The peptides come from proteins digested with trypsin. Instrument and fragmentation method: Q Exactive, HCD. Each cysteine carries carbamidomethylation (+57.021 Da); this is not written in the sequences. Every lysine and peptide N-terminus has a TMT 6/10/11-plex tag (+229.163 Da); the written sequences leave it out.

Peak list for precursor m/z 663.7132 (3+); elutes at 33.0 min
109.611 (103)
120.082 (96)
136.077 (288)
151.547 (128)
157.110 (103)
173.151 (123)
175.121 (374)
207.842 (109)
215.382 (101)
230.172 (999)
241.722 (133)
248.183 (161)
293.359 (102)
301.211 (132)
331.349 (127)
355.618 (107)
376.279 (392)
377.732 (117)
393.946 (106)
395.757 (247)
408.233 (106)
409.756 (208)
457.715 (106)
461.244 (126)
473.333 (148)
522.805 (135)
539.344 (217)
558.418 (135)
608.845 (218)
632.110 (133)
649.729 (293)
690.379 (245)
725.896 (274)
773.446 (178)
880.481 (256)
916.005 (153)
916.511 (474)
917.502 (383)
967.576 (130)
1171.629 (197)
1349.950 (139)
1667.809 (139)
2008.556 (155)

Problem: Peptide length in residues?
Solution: The peptide has 11 residues.

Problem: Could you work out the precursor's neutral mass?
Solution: 1988.118 Da, which is the difference m/z − 1.00728 multiplied by 3.

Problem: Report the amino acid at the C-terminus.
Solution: Lysine (K)

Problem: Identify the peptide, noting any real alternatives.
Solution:
1) ACKPETAYAYK (confident)

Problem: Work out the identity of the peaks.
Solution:
- immonium Y, 136.077
- cleaved tag, 230.172
- b1, 301.211
- y1, 376.279
- b3++, 409.756
- b2, 461.244
- b5++, 522.805
- y2, 539.344
- b7++, 608.845
- b8++, 690.379
- b9++, 725.896
- y4, 773.446
- y8, 1171.629

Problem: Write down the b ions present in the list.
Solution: b1, b2, b3, b5, b7, b8 and b9.

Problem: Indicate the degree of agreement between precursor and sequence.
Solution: +8.4 ppm, based on a calculated m/z of 663.7076.

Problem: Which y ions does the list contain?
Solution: y1, y2, y4 and y8.

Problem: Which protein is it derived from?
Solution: Complement C5 (C5, P06684, Mus musculus), residues 1556 to 1566; number of other genes with the same peptide: 1.